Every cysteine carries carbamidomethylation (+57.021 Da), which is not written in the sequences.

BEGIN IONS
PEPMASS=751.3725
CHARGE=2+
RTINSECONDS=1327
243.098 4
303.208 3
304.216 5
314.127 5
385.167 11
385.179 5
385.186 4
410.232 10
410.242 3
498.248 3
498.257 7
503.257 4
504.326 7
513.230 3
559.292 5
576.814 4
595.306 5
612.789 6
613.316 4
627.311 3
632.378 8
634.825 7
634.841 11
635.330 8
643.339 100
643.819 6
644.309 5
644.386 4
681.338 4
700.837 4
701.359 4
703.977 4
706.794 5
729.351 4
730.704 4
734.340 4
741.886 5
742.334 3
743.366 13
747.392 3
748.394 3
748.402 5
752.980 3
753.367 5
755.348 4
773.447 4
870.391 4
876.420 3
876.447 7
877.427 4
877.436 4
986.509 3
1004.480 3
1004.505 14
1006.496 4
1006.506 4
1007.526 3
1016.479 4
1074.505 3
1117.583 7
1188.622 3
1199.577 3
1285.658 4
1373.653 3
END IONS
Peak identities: 303.208 y2, 632.378 y5, 747.392 y6, 876.447 y7, 1004.505 y8, 1117.583 y9, 559.292 y9²⁺, 1188.622 y10, 1285.658 y11, 643.339 y11²⁺, 385.167 b4, 498.257 b5, 755.348 b7, 870.391 b8, 986.509 y8-H2O, 634.825 y11-NH3²⁺, 635.330 y11-NH3²⁺ M+1
ID: TDPALQEDETVRK
ID confidence: firm
PTMs: none
Intensity explained: 48%
Bonds covered: 8 of 12
Source protein: GTP-binding protein (NEF87_001487, A0ABY6HS36)
Protein's organism: Candidatus Lokiarchaeum
Stretches of unproven order: T1-D2, E9-V11, R12-K13

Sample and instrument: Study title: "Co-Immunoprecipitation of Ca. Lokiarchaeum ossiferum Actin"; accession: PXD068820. Sample species: Candidatus Lokiarchaeum ossiferum. Conditions of this sample: material: formaldehyde-crosslinked cell lysate; treatment: anti-Lokiactin antibody pull-down; extract: immunoprecipitation, on-bead digest. Digest: trypsin. Measurements were performed with timsTOF HT as the instrument.